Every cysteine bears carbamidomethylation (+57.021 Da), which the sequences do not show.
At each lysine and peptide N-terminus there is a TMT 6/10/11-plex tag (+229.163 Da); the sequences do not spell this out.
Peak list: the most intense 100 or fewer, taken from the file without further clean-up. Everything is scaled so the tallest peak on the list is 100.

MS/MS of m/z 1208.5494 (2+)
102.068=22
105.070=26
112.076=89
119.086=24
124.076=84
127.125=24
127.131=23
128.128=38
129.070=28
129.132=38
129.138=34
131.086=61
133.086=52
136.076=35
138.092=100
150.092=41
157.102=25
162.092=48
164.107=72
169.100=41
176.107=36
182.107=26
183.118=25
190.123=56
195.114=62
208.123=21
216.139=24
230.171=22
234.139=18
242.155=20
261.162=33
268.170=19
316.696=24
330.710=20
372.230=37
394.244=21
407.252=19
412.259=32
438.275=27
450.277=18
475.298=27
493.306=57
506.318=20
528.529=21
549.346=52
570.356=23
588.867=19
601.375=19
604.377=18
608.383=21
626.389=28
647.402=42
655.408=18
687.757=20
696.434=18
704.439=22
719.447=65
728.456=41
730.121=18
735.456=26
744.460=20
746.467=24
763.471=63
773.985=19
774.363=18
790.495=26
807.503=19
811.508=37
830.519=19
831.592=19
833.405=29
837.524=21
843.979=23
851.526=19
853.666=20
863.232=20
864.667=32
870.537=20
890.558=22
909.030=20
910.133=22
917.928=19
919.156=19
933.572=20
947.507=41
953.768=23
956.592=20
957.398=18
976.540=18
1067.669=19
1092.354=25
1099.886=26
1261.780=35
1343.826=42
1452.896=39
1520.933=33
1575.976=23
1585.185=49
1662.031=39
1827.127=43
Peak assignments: tag ion at 230.171, reporter ion at 127.125, reporter ion at 127.131, reporter ion at 128.128, reporter ion at 129.132, reporter ion at 129.138
Rank 1: M(ox)SPM(ox)GTASGSNSPTSDSASVQR (confidence 60%)

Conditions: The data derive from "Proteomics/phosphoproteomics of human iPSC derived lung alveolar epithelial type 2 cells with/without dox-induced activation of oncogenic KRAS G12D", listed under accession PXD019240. In terms of species, the sample is from Homo sapiens. The digestion used trypsin. Acquired on Q Exactive HF-X. The peak lists were processed by MaxQuant, which moves fragments of known charge to their 1+ m/z.